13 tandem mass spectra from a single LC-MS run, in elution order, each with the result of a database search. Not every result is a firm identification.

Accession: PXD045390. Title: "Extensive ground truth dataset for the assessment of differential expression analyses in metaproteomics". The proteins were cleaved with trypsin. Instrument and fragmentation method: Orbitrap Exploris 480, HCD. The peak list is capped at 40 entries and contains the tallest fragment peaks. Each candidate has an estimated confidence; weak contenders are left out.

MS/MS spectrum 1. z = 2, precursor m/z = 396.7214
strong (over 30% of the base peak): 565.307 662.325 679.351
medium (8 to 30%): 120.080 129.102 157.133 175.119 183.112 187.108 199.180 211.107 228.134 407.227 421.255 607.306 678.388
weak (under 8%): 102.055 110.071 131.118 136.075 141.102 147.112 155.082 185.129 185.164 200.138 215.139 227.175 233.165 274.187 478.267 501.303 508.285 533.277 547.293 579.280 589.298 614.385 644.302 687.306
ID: INGSFVR, probability 0.98
Chemical formula: C35H57N11O10 | Theoretical neutral mass: 791.4290 Da | Order not shown by the fragments: none
Peak labels: 175.12 (y1) | 274.19 (y2) | 421.26 (y3) | 508.29 (y4) | 565.31 (y5) | 679.35 (y6) | 228.13 (b2) | 547.29 (y5-H2O) | 662.33 (y6-NH3) | 211.11 (b2-NH3) | 200.14 (a2) | 120.08 (F immonium)

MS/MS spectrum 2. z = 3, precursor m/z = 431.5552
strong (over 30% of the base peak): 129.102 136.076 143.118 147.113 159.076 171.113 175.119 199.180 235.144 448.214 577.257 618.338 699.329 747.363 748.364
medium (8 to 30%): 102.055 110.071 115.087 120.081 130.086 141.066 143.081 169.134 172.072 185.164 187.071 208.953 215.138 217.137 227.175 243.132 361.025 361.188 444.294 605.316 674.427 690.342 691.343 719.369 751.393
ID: no reliable match

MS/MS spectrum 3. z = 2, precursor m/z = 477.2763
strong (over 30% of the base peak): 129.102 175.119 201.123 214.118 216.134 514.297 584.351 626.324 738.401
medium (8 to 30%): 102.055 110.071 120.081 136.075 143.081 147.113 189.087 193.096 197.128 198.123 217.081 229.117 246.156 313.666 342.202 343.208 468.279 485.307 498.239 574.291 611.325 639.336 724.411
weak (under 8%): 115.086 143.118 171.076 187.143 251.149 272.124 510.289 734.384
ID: TIVEYSIK selected as M+1, probability 0.30 or [-17.0265]-QLSKPIER, probability 0.20
The evidence is split between these peptides.
Peak labels (best match): 147.11 (y1) | 510.29 (y4) | 639.34 (y5) | 738.40 (y6) | 129.10 (y1-H2O) | 197.13 (b2-H2O) | 187.14 (a2) | 102.06 (E immonium) | 136.08 (Y immonium)

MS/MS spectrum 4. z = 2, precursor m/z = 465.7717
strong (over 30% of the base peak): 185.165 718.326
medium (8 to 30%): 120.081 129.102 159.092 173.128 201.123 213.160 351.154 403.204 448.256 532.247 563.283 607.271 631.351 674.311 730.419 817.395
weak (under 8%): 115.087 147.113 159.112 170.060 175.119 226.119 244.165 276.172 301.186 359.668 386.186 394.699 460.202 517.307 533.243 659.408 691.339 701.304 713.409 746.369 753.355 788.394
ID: SIVNSAIAR, probability 0.80
Peak labels: 175.12 (y1) | 517.31 (y5) | 631.35 (y6) | 730.42 (y7) | 201.12 (b2) | 173.13 (a2)
Probable second peptide in the scan: FKDTDPQDFGPK, charge 3, m/z 465.56; its peaks: 147.11 (y1) | 244.17 (y2) | 276.17 (b2) | 301.19 (y3) | 448.26 (y4) | 563.28 (y5) | 607.27 (b5) | 691.34 (y6) | 788.39 (y7)

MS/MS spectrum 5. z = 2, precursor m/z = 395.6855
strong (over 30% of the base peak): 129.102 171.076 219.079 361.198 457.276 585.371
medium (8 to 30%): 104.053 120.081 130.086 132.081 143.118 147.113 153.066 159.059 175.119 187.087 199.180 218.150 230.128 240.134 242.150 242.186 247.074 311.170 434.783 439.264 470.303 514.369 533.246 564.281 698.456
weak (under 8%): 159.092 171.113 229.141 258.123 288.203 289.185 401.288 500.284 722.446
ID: no confident match

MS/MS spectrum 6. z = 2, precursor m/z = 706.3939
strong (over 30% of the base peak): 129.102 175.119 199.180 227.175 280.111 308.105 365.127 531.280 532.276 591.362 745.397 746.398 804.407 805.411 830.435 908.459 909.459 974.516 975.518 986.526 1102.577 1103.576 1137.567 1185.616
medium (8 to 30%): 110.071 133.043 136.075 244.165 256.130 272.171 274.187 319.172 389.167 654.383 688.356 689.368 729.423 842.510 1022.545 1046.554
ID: none found
Seems to contain ions of: C[+57.0215]FGAGIVSSPSEAK, charge 2, m/z 705.34; its peaks: 308.11 (b2) | 365.13 (b3) | 531.28 (y5) | 804.41 (y8) | 974.52 (y10) | 1102.58 (y12)

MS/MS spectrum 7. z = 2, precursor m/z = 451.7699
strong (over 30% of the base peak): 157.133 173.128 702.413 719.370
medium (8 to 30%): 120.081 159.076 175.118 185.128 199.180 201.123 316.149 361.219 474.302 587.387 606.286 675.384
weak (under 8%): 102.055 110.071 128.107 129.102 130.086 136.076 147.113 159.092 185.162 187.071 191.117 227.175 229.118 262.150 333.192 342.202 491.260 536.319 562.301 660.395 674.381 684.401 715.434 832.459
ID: SIDLLVSR, probability 0.85
Chemical formula: C39H71N11O13 | Theoretical neutral mass: 901.5233 Da | Order not shown by the fragments: S1-I2
Peak labels: 175.12 (y1) | 262.15 (y2) | 361.22 (y3) | 474.30 (y4) | 587.39 (y5) | 702.41 (y6) | 201.12 (b2) | 316.15 (b3) | 684.40 (y6-H2O) | 173.13 (a2) | 199.18 (int(LL-CO)) | 227.18 (int(LL)) | 229.12 (int(ID)) | 342.20 (int(IDL))
Probable second peptide in the scan: ALLDGTWK, charge 2, m/z 452.25; its peaks: 147.11 (y1) | 185.13 (b2) | 333.19 (y2) | 491.26 (y4) | 606.29 (y5) | 719.37 (y6) | 832.46 (y7)

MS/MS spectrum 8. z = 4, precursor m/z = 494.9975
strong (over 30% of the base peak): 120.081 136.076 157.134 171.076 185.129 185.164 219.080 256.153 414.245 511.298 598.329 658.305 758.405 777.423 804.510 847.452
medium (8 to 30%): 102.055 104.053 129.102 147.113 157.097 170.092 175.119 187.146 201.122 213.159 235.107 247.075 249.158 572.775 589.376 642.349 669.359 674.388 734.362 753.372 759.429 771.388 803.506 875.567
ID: no confident match
Seems to contain ions of: VGGETVDLLSPPAAR, charge 3, m/z 494.60; its peaks: 157.10 (b2) | 175.12 (y1) | 414.25 (y4) | 511.30 (y5) | 598.33 (y6) | 658.31 (b7) | 771.39 (b8)

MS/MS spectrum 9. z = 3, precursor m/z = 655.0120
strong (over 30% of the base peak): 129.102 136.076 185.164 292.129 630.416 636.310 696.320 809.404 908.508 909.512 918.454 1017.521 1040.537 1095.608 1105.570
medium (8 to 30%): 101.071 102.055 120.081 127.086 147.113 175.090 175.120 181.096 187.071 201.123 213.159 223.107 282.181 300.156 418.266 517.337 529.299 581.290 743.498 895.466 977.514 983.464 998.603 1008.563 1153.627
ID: no reliable match
Seems to contain ions of: AIHQDAPSYVEQSTESQILVTGIK, charge 4, m/z 654.34; its peaks: 147.11 (y1) | 418.27 (y4) | 517.34 (y5) | 630.42 (y6) | 636.31 (b6) | 743.50 (y7) | 983.46 (b9)

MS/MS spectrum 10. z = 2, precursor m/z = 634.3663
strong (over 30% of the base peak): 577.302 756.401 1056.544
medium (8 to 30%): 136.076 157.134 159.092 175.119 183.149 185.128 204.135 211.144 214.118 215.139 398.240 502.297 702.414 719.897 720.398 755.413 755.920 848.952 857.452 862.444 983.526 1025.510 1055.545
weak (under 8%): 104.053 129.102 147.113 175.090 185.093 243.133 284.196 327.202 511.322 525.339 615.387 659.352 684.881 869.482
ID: unassigned
Seems to contain ions of: ELYC[+57.0215]SLLVDR, charge 2, m/z 634.32; its peaks: 175.12 (y1) | 243.13 (b2) | 502.30 (y4) | 615.39 (y5) | 702.41 (y6) | 862.44 (y7) | 1025.51 (y8)

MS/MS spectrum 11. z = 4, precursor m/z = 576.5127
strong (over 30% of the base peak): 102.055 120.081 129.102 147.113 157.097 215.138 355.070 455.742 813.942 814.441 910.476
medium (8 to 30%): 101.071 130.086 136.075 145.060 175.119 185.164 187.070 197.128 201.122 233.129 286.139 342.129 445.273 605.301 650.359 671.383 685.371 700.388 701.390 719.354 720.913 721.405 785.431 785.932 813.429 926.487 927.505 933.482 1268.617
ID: no confident match

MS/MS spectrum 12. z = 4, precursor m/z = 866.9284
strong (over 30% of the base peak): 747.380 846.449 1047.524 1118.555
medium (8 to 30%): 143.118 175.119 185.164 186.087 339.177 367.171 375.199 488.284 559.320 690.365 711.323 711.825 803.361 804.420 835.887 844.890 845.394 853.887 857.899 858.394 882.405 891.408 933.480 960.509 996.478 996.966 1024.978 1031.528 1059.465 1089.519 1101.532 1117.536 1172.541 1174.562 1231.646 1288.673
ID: TAGHPEYGHATGIETTTGPLGQGIANSVGMAIAER, probability 0.99
Chemical formula: C147H234N44O51S | Theoretical neutral mass: 3463.6790 Da | Order not shown by the fragments: T1-H4, P5-E14, T15-G18, P19-L20, A33-E34
Peak labels: 175.12 (y1) | 375.20 (y3) | 488.28 (y4) | 559.32 (y5) | 690.37 (y6) | 747.38 (y7) | 846.45 (y8) | 933.48 (y9) | 1047.52 (y10) | 1118.56 (y11) | 1231.65 (y12) | 1288.67 (y13) | 367.17 (b4) | 711.32 (b14²⁺) | 891.41 (b18²⁺) | 996.48 (b20²⁺) | 1024.98 (b21²⁺) | 1117.54 (b23²⁺) | 1101.53 (y11-NH3) | 803.36 (b16-H2O²⁺) | 853.89 (b17-H2O²⁺) | 882.41 (b18-H2O²⁺) | 339.18 (a4) | 186.09 (int(GQ)) | 711.83 (b14²⁺ M+1)

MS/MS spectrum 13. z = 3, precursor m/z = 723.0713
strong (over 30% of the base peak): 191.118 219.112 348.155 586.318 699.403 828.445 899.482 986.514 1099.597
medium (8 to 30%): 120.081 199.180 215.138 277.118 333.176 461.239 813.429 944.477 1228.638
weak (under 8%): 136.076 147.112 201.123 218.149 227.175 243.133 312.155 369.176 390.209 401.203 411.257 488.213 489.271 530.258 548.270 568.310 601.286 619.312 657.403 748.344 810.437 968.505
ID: unknown
Seems to contain ions of: AFELSAELPGVDAK, charge 2, m/z 723.88; its peaks: 147.11 (y1) | 218.15 (y2) | 219.11 (b2) | 333.18 (y3) | 348.16 (b3) | 461.24 (b4) | 548.27 (b5) | 586.32 (y6) | 619.31 (b6) | 699.40 (y7) | 828.45 (y8) | 899.48 (y9) | 986.51 (y10) | 1099.60 (y11) | 1228.64 (y12)